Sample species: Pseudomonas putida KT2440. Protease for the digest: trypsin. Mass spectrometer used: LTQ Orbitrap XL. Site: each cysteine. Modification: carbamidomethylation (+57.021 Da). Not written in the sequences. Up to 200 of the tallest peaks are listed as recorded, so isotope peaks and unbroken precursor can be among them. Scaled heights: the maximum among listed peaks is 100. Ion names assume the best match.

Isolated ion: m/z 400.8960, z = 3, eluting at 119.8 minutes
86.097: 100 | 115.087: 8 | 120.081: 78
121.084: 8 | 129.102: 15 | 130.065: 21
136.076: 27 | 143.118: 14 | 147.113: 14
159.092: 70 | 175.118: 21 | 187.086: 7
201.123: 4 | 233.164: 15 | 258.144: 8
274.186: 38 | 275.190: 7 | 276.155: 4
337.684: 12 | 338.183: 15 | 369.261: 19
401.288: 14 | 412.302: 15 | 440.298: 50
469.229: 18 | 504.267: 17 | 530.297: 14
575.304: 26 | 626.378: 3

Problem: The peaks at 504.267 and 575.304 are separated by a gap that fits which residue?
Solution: Gap 71.037: alanine (A), residue mass 71.037.

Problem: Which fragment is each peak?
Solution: y1 +K = 147.113; y2 +E = 276.155; y4 +DI = 504.267; y5 +A = 575.304; b3 +RVI = 369.261; b4 +A = 440.298; b5 +W = 626.378; y1-H2O = 129.102; y2-H2O = 258.144; b2-NH3^2 = 120.081; a4 = 412.302; imm L/I = 86.097; imm W = 159.092

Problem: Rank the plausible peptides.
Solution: RVIAWADIEK (confident, 99%)

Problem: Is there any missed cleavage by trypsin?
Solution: Total missed: 1 (after R1).

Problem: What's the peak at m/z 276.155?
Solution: Peak at m/z 276.155, assigned y2: the last 2 residues (EK), charge 1+.